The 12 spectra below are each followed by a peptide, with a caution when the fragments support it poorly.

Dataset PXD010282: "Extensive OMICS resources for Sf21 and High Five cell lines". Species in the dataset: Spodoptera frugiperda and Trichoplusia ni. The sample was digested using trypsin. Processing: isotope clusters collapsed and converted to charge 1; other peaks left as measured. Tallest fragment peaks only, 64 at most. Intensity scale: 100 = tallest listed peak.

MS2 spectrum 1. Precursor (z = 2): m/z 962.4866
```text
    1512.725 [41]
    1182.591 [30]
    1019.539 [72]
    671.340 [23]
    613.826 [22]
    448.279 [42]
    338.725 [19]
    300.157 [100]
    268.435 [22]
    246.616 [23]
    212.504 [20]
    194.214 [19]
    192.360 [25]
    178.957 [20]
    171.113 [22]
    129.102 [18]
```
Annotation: 448.279 y4; 1019.539 y9; 1182.591 y10; 171.113 b2; 300.157 b3; 129.102 y1-H2O
Hits: {"LGELNNTYNNETISTLK": "90%"}
Formula: C82H134N22O31
Theoretical neutral mass: 1922.9585 Da
Precursor error: +0.1 ppm
Intensity explained: 55%
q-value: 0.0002

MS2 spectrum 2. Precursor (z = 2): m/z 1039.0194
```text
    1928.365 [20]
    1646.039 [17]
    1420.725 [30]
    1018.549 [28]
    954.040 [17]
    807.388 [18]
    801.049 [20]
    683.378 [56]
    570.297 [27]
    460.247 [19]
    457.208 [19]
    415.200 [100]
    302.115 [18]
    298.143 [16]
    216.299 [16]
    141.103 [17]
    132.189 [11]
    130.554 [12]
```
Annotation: 1018.549 y9; 1420.725 y13; 415.200 b3
Hits: {"LWDLETATEVLHQEGHAK": "60%", "something unlisted": "40%"}

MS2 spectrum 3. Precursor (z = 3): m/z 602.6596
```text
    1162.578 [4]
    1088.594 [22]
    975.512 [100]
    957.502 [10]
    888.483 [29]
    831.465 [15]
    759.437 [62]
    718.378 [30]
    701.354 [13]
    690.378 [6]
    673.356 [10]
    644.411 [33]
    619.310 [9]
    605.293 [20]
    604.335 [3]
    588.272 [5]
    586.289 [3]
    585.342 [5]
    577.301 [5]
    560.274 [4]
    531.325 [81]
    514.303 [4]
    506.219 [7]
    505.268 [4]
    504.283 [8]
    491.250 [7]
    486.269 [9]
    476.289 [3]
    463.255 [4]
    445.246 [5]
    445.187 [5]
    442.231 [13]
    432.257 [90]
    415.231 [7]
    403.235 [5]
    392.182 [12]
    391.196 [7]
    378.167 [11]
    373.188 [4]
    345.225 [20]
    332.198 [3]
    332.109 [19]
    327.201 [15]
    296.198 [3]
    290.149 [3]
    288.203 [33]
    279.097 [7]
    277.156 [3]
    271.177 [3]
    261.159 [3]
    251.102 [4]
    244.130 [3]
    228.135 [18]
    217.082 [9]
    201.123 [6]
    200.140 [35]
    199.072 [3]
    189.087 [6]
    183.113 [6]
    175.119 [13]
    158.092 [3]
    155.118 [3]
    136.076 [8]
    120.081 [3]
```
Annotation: 175.119 y1; 288.203 y2; 345.225 y3; 432.257 y4; 531.325 y5; 644.411 y6; 759.437 y7; 888.483 y8; 975.512 y9; 1088.594 y10; 228.135 b2; 327.201 b3; 442.231 b4; 605.293 b5; 718.378 b6; 831.465 b7; 158.092 y1-NH3; 271.177 y2-NH3; 415.231 y4-NH3; 514.303 y5-NH3; 957.502 y9-H2O; 588.272 b5-NH3; 701.354 b6-NH3; 200.140 a2; 577.301 a5; 183.113 int(IS-H2O); 189.087 int(SE-CO); 199.072 int(SE-H2O); 201.123 int(IS); 217.082 int(SE); 244.130 int(VSG); 251.102 int(DY-CO); 277.156 int(YL); 279.097 int(DY); 332.109 int(SED); 378.167 int(VDY); 392.182 int(DYL); 491.250 int(LVDY); 505.268 int(DYLI); 136.076 imm(Y)
Hits: {"NLVDYLISEDLVSGLR": "99%"}
Formula: C80H132N20O27
Theoretical neutral mass: 1804.9571 Da
Precursor error: -0.1 ppm
Intensity explained: 87%
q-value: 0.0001

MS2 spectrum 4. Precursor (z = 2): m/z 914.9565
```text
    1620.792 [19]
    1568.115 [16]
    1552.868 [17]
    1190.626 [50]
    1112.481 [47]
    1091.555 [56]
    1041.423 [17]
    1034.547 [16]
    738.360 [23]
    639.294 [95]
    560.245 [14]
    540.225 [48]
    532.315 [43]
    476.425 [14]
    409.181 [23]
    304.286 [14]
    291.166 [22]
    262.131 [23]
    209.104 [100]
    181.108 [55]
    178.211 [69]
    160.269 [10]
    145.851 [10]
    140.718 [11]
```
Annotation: 291.166 y3; 532.315 y5; 1034.547 y10; 1091.555 y11; 1190.626 y12; 1620.792 y16; 209.104 b2; 409.181 b4; 540.225 b5; 639.294 b6; 738.360 b7; 262.131 b3-H2O; 181.108 a2
Hits: {"HAAEMVVGSGQMVLQSGK": "90%"}
Formula: C76H129N23O25S2
Theoretical neutral mass: 1827.8971 Da
Precursor error: +0.7 ppm
Intensity explained: 71%
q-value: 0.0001

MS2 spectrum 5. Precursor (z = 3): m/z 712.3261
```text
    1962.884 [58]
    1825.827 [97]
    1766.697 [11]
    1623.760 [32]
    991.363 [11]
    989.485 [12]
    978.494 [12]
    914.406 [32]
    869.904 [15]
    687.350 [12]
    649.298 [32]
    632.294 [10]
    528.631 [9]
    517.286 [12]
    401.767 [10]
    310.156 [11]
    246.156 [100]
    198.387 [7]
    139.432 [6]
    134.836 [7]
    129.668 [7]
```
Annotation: 246.156 y2; 517.286 y4; 1623.760 y14; 869.904 y15²⁺; 1825.827 y16; 1962.884 y17; 310.156 b3
Hits: {"ATHSDTFLPTTTDDDRDAR": "90%"}
Formula: C87H135N27O36
Theoretical neutral mass: 2133.9563 Da
Precursor error: +0.1 ppm
Intensity explained: 64%
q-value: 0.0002

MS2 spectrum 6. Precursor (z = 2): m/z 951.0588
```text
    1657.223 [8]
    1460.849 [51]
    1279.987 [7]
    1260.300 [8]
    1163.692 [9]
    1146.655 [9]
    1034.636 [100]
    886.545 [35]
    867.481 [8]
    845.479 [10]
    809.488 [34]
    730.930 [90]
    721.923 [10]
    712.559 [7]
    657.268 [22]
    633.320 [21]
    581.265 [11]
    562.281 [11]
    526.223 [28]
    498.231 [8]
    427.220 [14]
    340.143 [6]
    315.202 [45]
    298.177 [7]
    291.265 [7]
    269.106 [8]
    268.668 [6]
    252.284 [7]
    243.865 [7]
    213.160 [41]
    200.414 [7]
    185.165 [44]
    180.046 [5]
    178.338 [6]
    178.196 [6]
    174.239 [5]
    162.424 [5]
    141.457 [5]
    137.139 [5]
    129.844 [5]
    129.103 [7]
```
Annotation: 315.202 y3; 809.488 y8; 1034.636 y10; 1460.849 y14; 730.930 y14²⁺; 213.160 b2; 867.481 b8; 129.103 y1-H2O; 298.177 y3-NH3; 1146.655 y11-NH3; 721.923 y14-H2O²⁺; 185.165 a2; 427.220 int(PSLE)
Hits: {"LVLDPSLEPKPKPATPAK": "90%"}
Formula: C88H149N21O25
Theoretical neutral mass: 1900.1033 Da
Precursor error: -0.2 ppm
Intensity explained: 62%
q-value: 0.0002

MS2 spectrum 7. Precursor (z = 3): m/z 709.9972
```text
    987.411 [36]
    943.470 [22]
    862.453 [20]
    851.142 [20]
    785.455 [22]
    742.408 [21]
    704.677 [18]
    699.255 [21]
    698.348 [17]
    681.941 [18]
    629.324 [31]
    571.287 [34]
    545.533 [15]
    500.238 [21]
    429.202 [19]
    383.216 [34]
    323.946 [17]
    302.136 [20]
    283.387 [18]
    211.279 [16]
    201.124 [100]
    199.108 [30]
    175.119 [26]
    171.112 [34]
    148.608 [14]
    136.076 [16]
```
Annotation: 175.119 y1; 383.216 y3; 629.324 y5; 742.408 y6; 943.470 y8; 571.287 y10²⁺; 199.108 b2; 429.202 b4; 500.238 b5; 987.411 b9; 171.112 a2; 302.136 int(TEA)
Hits: {"TPTEAAWDDPTSNIM(ox)VAHR": "99%"}
Formula: C90H138N26O32S
Theoretical neutral mass: 2126.9691 Da
Precursor error: +0.3 ppm
Intensity explained: 50%
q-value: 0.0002

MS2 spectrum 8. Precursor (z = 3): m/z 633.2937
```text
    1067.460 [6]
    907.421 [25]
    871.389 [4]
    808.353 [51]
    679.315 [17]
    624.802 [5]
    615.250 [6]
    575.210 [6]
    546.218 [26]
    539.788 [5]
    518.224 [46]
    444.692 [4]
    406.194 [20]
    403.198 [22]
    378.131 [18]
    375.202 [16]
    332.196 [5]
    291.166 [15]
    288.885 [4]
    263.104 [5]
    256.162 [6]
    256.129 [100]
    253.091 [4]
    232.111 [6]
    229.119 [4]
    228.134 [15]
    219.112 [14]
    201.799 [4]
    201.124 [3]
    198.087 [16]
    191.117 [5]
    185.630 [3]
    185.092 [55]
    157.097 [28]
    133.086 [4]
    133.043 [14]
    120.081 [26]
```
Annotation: 291.166 y3; 406.194 y4; 679.315 y6; 808.353 y7; 907.421 y8; 1067.460 y9; 219.112 b2; 332.196 b3; 191.117 a2; 120.081 imm(F); 133.043 imm(C(cam))
Hits: {"FALALEDAC(cam)VEC(cam)IDSGK": "99%"}
Formula: C80H128N20O29S2
Theoretical neutral mass: 1896.8598 Da
Precursor error: -0.3 ppm
Intensity explained: 32%
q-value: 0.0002

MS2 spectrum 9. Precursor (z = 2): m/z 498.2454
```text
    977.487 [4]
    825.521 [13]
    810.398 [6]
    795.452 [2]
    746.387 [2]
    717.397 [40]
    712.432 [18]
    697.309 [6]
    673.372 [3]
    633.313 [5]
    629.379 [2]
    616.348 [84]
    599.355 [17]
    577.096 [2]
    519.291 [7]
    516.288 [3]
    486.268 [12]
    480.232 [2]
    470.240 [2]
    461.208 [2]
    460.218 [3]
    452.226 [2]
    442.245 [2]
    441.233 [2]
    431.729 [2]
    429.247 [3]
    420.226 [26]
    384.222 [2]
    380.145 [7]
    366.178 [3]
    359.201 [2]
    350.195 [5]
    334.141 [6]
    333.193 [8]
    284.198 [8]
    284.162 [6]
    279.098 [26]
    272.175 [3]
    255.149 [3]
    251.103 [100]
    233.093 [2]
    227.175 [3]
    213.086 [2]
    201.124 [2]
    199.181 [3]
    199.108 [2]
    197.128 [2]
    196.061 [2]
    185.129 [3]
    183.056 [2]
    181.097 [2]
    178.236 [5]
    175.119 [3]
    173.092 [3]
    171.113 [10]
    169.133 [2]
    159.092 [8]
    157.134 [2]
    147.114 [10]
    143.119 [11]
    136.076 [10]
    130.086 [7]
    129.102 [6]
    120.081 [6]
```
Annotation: 147.114 y1; 333.193 y2; 420.226 y3; 519.291 y4; 616.348 y5; 717.397 y6; 359.201 y6²⁺; 279.098 b2; 380.145 b3; 129.102 y1-H2O; 130.086 y1-NH3; 350.195 y6-H2O²⁺; 431.729 y7-H2O²⁺; 251.103 a2; 169.133 int(PV-CO); 171.113 int(TP-CO); 181.097 int(TP-H2O); 197.128 int(PV); 199.108 int(TP); 284.162 int(PVS); 470.240 int(PVSW); 136.076 imm(Y); 159.092 imm(W)
Hits: {"DYTPVSWK": "99%"}
Formula: C47H66N10O14
Theoretical neutral mass: 994.4760 Da
Precursor error: +0.3 ppm
Intensity explained: 67%
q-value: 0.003

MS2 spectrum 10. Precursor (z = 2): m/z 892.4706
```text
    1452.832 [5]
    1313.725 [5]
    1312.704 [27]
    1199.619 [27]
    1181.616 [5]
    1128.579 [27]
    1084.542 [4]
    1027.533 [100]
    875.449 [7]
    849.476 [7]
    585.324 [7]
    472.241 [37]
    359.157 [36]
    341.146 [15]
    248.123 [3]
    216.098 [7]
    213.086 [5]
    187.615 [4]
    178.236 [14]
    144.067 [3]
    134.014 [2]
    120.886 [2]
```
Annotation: 1027.533 y9; 1128.579 y10; 1199.619 y11; 1312.704 y12; 144.067 b1; 359.157 b3; 472.241 b4; 585.324 b5; 1181.616 y11-H2O; 213.086 b2-H2O; 341.146 b3-H2O; 216.098 int(SQ)
Hits: {"(ac)-TSQIIATPPSVSWAQR": "90%"}
Formula: C79H126N22O25
Theoretical neutral mass: 1782.9264 Da
Precursor error: +0.1 ppm
Intensity explained: 85%
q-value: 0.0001

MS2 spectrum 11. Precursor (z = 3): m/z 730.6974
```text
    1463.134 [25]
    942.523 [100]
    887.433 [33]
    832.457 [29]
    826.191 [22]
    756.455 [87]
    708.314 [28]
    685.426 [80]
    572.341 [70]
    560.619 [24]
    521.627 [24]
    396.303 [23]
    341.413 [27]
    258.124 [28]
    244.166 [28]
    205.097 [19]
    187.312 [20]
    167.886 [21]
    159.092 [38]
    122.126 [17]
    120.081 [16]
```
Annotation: 244.166 y2; 572.341 y5; 685.426 y6; 942.523 y9
Hits: {"NSSATTETLDEVDAAIINTPK": "90%"}
Formula: C91H152N24O38
Theoretical neutral mass: 2189.0699 Da
Precursor error: +0.2 ppm
Intensity explained: 37%
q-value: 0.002

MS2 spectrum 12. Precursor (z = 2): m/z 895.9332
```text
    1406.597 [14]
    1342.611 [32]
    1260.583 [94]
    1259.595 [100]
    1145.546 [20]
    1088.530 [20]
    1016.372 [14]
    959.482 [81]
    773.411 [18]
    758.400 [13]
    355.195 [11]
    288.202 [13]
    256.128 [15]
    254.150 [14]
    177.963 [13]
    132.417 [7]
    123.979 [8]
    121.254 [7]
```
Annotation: 288.202 y2; 773.411 y7; 959.482 y9; 1088.530 y10; 1145.546 y11; 1259.595 y13; 1406.597 y14; 254.150 b3-H2O
Hits: {"ALSLM(ox)GGGEGEGGELELR": "90%"}
Formula: C73H123N21O29S
Theoretical neutral mass: 1789.8516 Da
Precursor error: +0.1 ppm
Intensity explained: 57%
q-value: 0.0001